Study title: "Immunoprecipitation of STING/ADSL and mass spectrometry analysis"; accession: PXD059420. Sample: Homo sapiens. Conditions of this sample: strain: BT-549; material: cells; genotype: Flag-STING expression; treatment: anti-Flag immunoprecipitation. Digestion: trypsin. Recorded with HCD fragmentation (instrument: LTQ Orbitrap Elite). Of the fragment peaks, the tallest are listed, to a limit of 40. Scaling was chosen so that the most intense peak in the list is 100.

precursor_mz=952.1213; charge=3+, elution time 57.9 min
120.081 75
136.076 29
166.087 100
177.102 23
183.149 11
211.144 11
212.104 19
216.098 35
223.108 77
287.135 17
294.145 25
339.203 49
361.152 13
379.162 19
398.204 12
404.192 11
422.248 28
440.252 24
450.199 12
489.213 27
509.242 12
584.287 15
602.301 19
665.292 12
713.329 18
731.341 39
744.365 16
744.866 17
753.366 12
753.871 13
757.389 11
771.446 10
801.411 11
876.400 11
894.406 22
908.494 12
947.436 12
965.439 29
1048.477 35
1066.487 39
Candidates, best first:
1. AGTC(+57.02)VLEYATPLQTLFAMSQYSQAGF, strong
PTMs: carbamidomethylation on C4; Theoretical neutral mass: 2853.3354 Da; Matched intensity: 82%; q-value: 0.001; Measured neutral mass: 2853.342 Da
Peak annotations: 166.087 y1; 223.108 y2; 294.145 y3; 509.242 y5; 489.213 b5; 602.301 b6; 731.341 b7; 894.406 b8; 965.439 b9; 1066.487 b10; 404.192 y4-18; 212.104 b3-18; 584.287 b6-18; 713.329 b7-18; 876.400 b8-18; 947.436 b9-18; 1048.477 b10-18; 183.149 PL-28 internal; 211.144 PL internal; 216.098 SQ internal; 287.135 SQA internal; 339.203 PLQ internal; 361.152 TC(+57.02)V internal; 379.162 SQY internal; 440.252 TPLQ internal; 450.199 YSQA internal; 120.081 imm. F; 136.076 imm. Y